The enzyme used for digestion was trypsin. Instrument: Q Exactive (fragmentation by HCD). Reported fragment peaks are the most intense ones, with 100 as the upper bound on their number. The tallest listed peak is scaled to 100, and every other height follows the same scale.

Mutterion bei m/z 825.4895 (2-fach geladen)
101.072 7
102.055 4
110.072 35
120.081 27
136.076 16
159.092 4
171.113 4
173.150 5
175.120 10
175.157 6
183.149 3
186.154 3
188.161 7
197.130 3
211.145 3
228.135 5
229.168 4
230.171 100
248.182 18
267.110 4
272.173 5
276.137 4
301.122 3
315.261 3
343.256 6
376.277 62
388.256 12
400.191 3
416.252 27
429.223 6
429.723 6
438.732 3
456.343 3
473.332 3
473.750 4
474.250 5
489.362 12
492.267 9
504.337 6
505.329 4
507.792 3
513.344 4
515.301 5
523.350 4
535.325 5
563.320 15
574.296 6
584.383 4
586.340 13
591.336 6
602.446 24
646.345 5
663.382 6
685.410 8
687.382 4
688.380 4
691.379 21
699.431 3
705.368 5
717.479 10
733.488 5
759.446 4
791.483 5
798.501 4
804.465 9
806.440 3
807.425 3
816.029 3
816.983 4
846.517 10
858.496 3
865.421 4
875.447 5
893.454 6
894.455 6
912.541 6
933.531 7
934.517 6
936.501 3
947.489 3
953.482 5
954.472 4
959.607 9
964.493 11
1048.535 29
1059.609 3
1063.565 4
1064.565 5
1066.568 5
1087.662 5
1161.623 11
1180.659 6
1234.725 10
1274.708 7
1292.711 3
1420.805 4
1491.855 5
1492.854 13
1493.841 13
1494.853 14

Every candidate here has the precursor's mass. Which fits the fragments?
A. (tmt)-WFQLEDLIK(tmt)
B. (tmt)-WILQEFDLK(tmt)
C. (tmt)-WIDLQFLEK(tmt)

Select A ((tmt)-WFQLEDLIK(tmt)). Count the b and y ions that match: 15 for A, 6 for B and 4 for C.

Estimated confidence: 0.99
Labelled peaks:
* 101.072 = Q immonium
* 102.055 = E immonium
* 120.081 = F immonium
* 159.092 = W immonium
* 230.171 = tag ion
* 376.277 = y1
* 388.256 = a1
* 416.252 = b1
* 489.362 = y2
* 535.325 = a2
* 563.320 = b2
* 602.446 = y3
* 663.382 = a3
* 691.379 = b3
* 717.479 = y4
* 804.465 = b4
* 816.983 = precursor-NH3 2+
* 846.517 = y5
* 959.607 = y6
* 1048.535 = b6
* 1087.662 = y7
* 1161.623 = b7
* 1234.725 = y8
* 1274.708 = b8